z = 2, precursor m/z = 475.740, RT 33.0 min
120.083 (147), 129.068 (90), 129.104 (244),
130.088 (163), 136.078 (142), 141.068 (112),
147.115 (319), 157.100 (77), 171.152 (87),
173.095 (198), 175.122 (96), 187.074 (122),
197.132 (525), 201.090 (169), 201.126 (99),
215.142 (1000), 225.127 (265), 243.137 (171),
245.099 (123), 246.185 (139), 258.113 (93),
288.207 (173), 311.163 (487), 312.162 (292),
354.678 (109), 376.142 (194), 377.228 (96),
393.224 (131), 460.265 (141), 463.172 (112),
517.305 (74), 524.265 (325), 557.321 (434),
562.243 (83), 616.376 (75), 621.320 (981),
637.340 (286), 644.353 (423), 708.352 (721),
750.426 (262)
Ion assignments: 215.142 a2+, 621.320 y5+, 708.352 y6+, 311.163 y5++, 557.321 y5-CH4SO+, 644.353 y6-CH4SO+, 524.265 y4+, 147.115 y1+, 312.162 b3-H2O+, 225.127 b2-H2O+, 129.104 y1-H2O+, 376.142 PM[+15.9949]M internal, 243.137 b2+, 130.088 y1-NH3+, 460.265 y4-CH4SO+, 246.185 y2+, 245.099 PM[+15.9949] internal, 463.172 SPM[+15.9949]M internal, 354.678 y6++, 201.126 LS internal, 377.228 y3+
Peptide candidates:
1. ELSPM[+15.9949]MVK, about even
2. ELSPMM[+15.9949]VK, about even
Localization is not certain.
Species: Homo sapiens | Observed mass: 949.465 Da

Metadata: Sampled organism(s): Homo sapiens. The experiment used HCD for fragmentation.